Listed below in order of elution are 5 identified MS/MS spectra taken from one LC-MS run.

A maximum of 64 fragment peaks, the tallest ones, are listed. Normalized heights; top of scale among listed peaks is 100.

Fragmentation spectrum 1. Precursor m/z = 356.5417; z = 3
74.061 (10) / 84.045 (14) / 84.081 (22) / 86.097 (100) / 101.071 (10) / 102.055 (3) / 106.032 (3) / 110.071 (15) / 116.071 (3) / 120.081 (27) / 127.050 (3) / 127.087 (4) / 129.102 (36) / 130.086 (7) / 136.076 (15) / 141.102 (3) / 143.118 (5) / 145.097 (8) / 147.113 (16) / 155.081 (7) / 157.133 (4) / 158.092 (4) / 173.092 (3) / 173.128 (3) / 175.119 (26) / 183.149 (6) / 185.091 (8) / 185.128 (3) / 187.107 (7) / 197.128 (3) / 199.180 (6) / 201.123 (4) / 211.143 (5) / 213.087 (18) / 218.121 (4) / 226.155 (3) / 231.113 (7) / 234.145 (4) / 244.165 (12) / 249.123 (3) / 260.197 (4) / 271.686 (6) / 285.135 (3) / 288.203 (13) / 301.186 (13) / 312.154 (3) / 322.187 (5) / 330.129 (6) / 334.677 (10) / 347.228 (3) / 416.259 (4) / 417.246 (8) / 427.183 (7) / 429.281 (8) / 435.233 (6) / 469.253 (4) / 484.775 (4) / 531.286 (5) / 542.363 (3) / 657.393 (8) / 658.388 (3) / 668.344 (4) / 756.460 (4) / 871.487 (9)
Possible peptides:
- VPDVDIKGPK (0.99)
Interpreted peaks:
y1^2+	74.061
imm. K-17	84.081
imm. L/I	86.097
y1-18	129.102
y1-17	130.086
y1	147.113
b2	197.128
y2-18	226.155
y2	244.165
y5^2+	271.686
y3	301.186
b3	312.154
internal DVD	330.129
internal PDVD	427.183
y4	429.281
y9^2+	484.775
y5	542.363
y6	657.393
y7	756.460
y8	871.487

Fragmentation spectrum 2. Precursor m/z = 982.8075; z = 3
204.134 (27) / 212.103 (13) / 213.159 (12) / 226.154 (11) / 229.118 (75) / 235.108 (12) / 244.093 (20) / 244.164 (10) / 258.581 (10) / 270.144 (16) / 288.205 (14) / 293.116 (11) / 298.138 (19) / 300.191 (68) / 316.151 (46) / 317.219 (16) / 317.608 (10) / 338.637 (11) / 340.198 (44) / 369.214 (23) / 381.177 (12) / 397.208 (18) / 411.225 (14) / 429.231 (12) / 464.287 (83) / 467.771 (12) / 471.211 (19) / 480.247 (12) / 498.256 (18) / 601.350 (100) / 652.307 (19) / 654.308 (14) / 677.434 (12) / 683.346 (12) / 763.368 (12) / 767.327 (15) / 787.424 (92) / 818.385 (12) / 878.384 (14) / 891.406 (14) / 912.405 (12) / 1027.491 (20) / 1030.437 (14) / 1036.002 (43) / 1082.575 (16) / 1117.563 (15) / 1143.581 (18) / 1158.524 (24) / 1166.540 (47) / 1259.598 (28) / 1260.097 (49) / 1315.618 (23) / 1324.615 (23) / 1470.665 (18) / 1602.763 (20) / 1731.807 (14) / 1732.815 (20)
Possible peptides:
- SLVESVSSSPNKESNEEEQVWHFLGK (0.90)
Interpreted peaks:
y2	204.134
internal PN	212.103
internal LV	213.159
internal VE	229.118
internal NE	244.093
internal VES-18	298.138
b3	300.191
internal VES	316.151
y3	317.219
internal PNK	340.198
b4-18	411.225
b4	429.231
y4	464.287
internal WHF	471.211
b5-18	498.256
y5	601.350
y6	787.424
y17-17^2+	1027.491
y17^2+	1036.002
y9	1143.581
y20^2+	1166.540
y22^2+	1259.598
y22^2+ 13C	1260.097
b23^2+	1315.618
y13	1602.763
y14	1731.807
y14 13C	1732.815

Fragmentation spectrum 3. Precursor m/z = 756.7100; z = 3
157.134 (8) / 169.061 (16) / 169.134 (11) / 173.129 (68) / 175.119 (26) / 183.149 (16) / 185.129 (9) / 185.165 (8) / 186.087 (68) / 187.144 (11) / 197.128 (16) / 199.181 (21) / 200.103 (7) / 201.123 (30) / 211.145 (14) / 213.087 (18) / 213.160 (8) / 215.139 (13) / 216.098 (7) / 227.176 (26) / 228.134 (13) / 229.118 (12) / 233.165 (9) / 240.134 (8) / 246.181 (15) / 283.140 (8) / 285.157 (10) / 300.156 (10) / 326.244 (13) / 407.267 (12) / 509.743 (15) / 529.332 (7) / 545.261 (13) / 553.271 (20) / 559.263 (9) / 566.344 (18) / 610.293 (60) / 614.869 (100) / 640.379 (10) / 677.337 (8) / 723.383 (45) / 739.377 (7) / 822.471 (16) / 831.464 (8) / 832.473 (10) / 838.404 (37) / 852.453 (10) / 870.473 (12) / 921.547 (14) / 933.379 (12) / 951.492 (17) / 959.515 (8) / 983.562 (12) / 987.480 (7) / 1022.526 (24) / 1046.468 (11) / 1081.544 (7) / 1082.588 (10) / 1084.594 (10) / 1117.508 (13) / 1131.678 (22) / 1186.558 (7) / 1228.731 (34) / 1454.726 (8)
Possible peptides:
- SIPDGSEKGDFIALDLGGSSFR (0.90)
Interpreted peaks:
a2	173.129
y1	175.119
b2	201.123
internal LGG	228.134
internal ALD	300.156
y5	553.271
y6	610.293
y7	723.383
y8	838.404
y9	951.492
y10	1022.526
y14	1454.726

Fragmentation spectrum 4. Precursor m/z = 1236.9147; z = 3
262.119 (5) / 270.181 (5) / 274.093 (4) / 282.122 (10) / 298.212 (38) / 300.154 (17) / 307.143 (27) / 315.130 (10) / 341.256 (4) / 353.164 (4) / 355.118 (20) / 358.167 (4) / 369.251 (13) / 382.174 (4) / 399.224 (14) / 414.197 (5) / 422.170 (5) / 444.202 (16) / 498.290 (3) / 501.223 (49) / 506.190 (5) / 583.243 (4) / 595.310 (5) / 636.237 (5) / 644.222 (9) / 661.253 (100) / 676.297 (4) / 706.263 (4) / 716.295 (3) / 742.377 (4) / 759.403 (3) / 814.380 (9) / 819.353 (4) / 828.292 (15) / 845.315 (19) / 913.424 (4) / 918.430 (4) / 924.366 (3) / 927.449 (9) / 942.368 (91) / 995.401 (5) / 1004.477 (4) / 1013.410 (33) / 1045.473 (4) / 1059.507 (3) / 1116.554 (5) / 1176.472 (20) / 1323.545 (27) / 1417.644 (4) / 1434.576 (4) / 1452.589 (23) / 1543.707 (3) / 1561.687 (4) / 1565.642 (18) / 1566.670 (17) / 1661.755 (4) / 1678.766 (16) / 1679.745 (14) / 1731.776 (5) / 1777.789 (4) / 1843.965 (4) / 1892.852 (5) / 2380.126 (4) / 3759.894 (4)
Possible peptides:
- VVVAENFDEIVNNENKDVLIEFYAPWC(cam)GHC(cam)K (0.90)
Interpreted peaks:
internal VVA	270.181
b3	298.212
internal VAE	300.154
y2	307.143
internal AEN	315.130
a4	341.256
internal C(cam)GH	355.118
b4	369.251
internal FYA	382.174
internal VVAE	399.224
internal VAEN	414.197
y3	444.202
b5	498.290
y4	501.223
internal ENFD	506.190
b6-17	595.310
y5-17	644.222
y5	661.253
b7-17	742.377
b7	759.403
b10	1116.554
y27-18^2+	1661.755

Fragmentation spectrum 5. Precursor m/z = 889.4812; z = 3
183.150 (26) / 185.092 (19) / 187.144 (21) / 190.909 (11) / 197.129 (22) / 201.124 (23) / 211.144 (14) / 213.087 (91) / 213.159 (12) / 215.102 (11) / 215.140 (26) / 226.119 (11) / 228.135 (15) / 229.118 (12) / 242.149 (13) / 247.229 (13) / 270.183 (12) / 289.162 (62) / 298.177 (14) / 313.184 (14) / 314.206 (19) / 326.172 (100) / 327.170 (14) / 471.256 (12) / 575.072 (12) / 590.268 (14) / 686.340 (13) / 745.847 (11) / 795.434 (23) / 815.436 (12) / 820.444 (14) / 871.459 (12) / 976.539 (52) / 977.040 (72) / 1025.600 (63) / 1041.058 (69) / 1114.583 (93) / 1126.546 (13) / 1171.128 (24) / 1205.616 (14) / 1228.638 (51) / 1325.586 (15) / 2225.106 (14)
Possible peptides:
- LPDIFEAQIAGLRGQLEALQVDGGR (0.90)
Interpreted peaks:
a2	183.150
internal PD-28	185.092
internal DI-28	201.124
b2	211.144
internal PD	213.087
internal VD	215.102
internal QV	228.135
internal DI	229.118
internal QI	242.149
y3	289.162
a3	298.177
internal AQI	313.184
b3	326.172
y8	815.436
y16^2+	820.444
y19^2+	976.539
y19^2+ 13C	977.040
y20^2+	1041.058
y21^2+	1114.583
y22^2+	1171.128
y23^2+	1228.638

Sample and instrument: Sample species: Homo sapiens. The sample: strain: HBLAK; material: cultured cells; genotype: empty vector control; health: benign urothelial; medium: CnT-Prime epithelial culture medium. The digesting enzyme was trypsin. Measured on Q Exactive (HCD).